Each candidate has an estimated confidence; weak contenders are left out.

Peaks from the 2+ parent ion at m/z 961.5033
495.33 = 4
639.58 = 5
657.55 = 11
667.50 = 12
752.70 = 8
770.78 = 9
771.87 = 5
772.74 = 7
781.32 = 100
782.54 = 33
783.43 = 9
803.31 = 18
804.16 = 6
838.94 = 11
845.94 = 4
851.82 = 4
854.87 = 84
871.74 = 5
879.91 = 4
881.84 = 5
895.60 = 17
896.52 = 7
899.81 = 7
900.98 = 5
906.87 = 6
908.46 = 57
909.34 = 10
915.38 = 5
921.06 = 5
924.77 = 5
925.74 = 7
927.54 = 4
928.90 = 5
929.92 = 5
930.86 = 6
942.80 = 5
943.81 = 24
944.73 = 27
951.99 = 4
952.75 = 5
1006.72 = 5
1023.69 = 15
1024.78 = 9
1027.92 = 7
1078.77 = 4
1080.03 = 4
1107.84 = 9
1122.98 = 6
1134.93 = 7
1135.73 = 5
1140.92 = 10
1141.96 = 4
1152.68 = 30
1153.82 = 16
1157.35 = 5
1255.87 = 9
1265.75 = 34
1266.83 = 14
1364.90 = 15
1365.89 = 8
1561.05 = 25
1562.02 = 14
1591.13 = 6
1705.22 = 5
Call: TLFPVVLEQLDD(cam)YNAK
Match probability: 0.80
Could also be: TLFPVVLEQLD(cam)DYNAK [0.05]
Positional isomers that this scan does not fully resolve.
Source protein: Laminin subunit alpha-4 (LAMA4, Q16363)
Precursor neutral mass: 1920.992 Da
Fragment annotation, taking the likeliest candidate: y4 = 495.33, y5 = 667.50, y6 = 782.54, y7 = 895.60, y8 = 1023.69, y9 = 1152.68, y10 = 1265.75, y11 = 1364.90, y13 = 1561.05, y13 2+ = 781.32, y14 2+ = 854.87, b6 = 657.55, b7 = 770.78, b8 = 899.81, b10 = 1140.92, b11 = 1255.87, b13 = 1591.13, y8-NH3 = 1006.72, b6-H2O = 639.58, b7-H2O = 752.70, b8-H2O = 881.84, b10-H2O = 1122.98, a8 = 871.74, parent-H2O 2+ = 952.75, b7 iso1 = 771.87, y6 iso1 = 783.43, y7 iso1 = 896.52, y8 iso1 = 1024.78, b10 iso1 = 1141.96, y9 iso1 = 1153.82, y10 iso1 = 1266.83, y11 iso1 = 1365.89, y13 iso1 = 1562.02

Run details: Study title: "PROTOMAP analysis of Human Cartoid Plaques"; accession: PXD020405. This sample is of Homo sapiens origin. Sample conditions: material: carotid atherosclerotic plaque tissue; clinical group: carotid atherosclerosis; method: SDS-PAGE in-gel tryptic digest, label-free LC-MS/MS; fraction: gel band 1. Proteolytic enzyme: trypsin. Fragmentation was done with CID. Fragment masses are of low resolution, good to about 0.5 m/z.